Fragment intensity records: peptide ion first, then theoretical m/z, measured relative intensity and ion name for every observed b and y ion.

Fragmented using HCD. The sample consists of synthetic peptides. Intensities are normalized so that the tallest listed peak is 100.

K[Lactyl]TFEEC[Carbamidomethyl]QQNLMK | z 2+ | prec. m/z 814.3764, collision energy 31
147.113 : 86 (y(1)) / 278.153 : 41 (y(2)) / 302.171 : 100 (b(2)) / 391.237 : 9 (y(3)) / 449.239 : 74 (b(3)) / 505.280 : 29 (y(4)) / 578.282 : 5 (b(4)) / 633.339 : 8 (y(5))
663.794 : 4 (y(10) 2+) / 707.325 : 17 (b(5)) / 761.397 : 11 (y(6)) / 1237.515 : 47 (b(9)) / 1326.582 : 3 (y(10))

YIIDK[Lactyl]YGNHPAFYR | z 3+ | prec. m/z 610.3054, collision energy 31
175.119 : 62 (y(1)) / 243.129 : 14 (y(3) 2+) / 277.155 : 54 (b(2)) / 327.174 : 11 (y(5) 2+) / 338.182 : 17 (y(2)) / 353.195 : 1 (b(5) 2+) / 390.239 : 11 (b(3)) / 395.703 : 3 (y(6) 2+)
452.725 : 4 (y(7) 2+) / 481.236 : 16 (y(8) 2+) / 485.251 : 18 (y(3)) / 520.258 : 3 (b(8) 2+) / 556.288 : 24 (y(4)) / 562.767 : 26 (y(9) 2+) / 588.788 : 1 (b(9) 2+) / 637.314 : 4 (b(10) 2+)
653.341 : 100 (y(5)) / 662.825 : 49 (y(10) 2+) / 720.339 : 79 (y(11) 2+) / 776.881 : 77 (y(12) 2+) / 790.399 : 13 (y(6)) / 833.423 : 8 (y(13) 2+) / 904.442 : 9 (y(7)) / 961.464 : 48 (y(8))
1124.527 : 29 (y(9)) / 1176.568 : 1 (b(9)) / 1439.670 : 3 (y(11))

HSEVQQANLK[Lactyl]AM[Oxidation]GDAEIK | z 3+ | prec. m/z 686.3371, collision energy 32
147.113 : 90 (y(1)) / 225.098 : 13 (b(2)) / 227.108 : 8 (b(4) 2+) / 260.197 : 31 (y(2)) / 288.155 : 2 (y(5) 2+) / 291.138 : 37 (b(5) 2+) / 354.141 : 29 (b(3)) / 355.167 : 29 (b(6) 2+)
389.239 : 5 (y(3)) / 390.184 : 11 (y(7) 2+) / 390.685 : 19 (b(7) 2+) / 425.702 : 16 (y(8) 2+) / 447.707 : 6 (b(8) 2+) / 453.209 : 31 (b(4)) / 460.277 : 36 (y(4)) / 504.249 : 35 (b(9) 2+)
525.760 : 15 (y(9) 2+) / 575.304 : 3 (y(5)) / 581.268 : 42 (b(5)) / 582.302 : 5 (y(10) 2+) / 632.325 : 46 (y(6)) / 639.826 : 4 (b(11) 2+) / 709.326 : 48 (b(6)) / 713.343 : 10 (b(12) 2+)
779.360 : 26 (y(7)) / 780.363 : 41 (b(7)) / 850.398 : 100 (y(8)) / 894.406 : 53 (b(8)) / 1007.490 : 63 (b(9)) / 1050.514 : 40 (y(9)) / 1163.598 : 9 (y(10)) / 1277.641 : 4 (y(11))
1278.644 : 8 (b(11))

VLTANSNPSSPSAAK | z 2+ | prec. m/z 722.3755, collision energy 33
147.113 : 7 (y(1)) / 213.160 : 31 (b(2)) / 218.150 : 8 (y(2)) / 289.187 : 4 (y(3)) / 314.207 : 14 (b(3)) / 372.698 : 2 (y(8) 2+) / 376.219 : 4 (y(4)) / 473.235 : 3 (y(10) 2+)
473.272 : 48 (y(5)) / 499.287 : 3 (b(5)) / 560.304 : 14 (y(6)) / 616.299 : 3 (y(13) 2+) / 647.336 : 8 (y(7)) / 744.389 : 100 (y(8)) / 858.432 : 23 (y(9)) / 945.464 : 23 (y(10))
1059.506 : 30 (y(11)) / 1130.544 : 19 (y(12)) / 1231.591 : 24 (y(13))

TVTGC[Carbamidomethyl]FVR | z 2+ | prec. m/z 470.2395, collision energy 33
175.119 : 86 (y(1)) / 201.123 : 64 (b(2)) / 274.187 : 3 (y(2)) / 302.171 : 1 (b(3)) / 370.181 : 2 (y(6) 2+) / 421.256 : 5 (y(3)) / 581.286 : 6 (y(4)) / 638.308 : 20 (y(5))
739.356 : 100 (y(6)) / 838.424 : 2 (y(7))

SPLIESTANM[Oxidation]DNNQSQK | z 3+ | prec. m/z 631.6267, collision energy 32
147.113 : 79 (y(1)) / 185.092 : 46 (b(2)) / 275.171 : 23 (y(2)) / 298.176 : 100 (b(3)) / 362.203 : 47 (y(3)) / 411.260 : 35 (b(4)) / 490.262 : 15 (y(4)) / 490.709 : 2 (y(8) 2+)
540.303 : 31 (b(5)) / 583.249 : 2 (y(10) 2+) / 604.305 : 22 (y(5)) / 627.335 : 3 (b(6)) / 718.348 : 58 (y(6)) / 728.383 : 4 (b(7)) / 799.420 : 14 (b(8)) / 833.375 : 59 (y(7))
913.463 : 9 (b(9)) / 980.410 : 17 (y(8)) / 1094.453 : 1 (y(9)) / 1165.490 : 2 (y(10)) / 1289.568 : 2 (b(12)) / 1482.613 : 2 (y(13))